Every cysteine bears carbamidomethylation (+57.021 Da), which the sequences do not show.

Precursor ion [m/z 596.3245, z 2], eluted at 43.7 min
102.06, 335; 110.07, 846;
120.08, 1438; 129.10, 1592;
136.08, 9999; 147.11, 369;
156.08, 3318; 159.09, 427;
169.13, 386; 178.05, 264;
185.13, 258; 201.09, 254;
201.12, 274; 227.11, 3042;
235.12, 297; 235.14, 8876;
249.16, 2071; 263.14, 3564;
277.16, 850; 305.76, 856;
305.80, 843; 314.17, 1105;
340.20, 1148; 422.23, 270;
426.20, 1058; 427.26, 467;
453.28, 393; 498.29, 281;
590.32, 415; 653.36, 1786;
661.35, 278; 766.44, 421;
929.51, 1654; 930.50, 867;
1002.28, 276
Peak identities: 156.08 y1 +H | 227.11 y2 +A | 340.20 y3 +L | 453.28 y4 +L | 653.36 y6 +AE | 766.44 y7 +I | 929.51 y8 +Y | 263.14 b2 +YV | 426.20 b3 +Y | 235.14 a2 | 185.13 IA internal | 201.09 AE internal | 249.16 YI-CO internal | 277.16 YI internal | 314.17 IAE internal | 427.26 IAEL internal | 102.06 immonium E | 110.07 immonium H | 136.08 immonium Y
Shortlist:
#1 YVYIAELLAH (confident)
Mods: none; Molecular formula: C58H86N12O15; Calculated mass: 1190.6336 Da; Precursor mass error: +0.7 ppm; Backbone bonds with an ion: 7 of 9; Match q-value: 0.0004; Protein's organism: Homo sapiens; Order taken from the database: Y1-V2, A5-E6

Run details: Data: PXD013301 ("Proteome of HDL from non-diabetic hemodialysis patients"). The sample is from Homo sapiens. The study characterises the protein composition of HDL particles isolated from plasma of non-diabetic hemodialysis patients and compares it with HDL from healthy potential kidney donors. Label-free quantification identifies HDL proteins that are more or less abundant in hemodialysis patients. Enzyme: trypsin. Instrument: Q Exactive.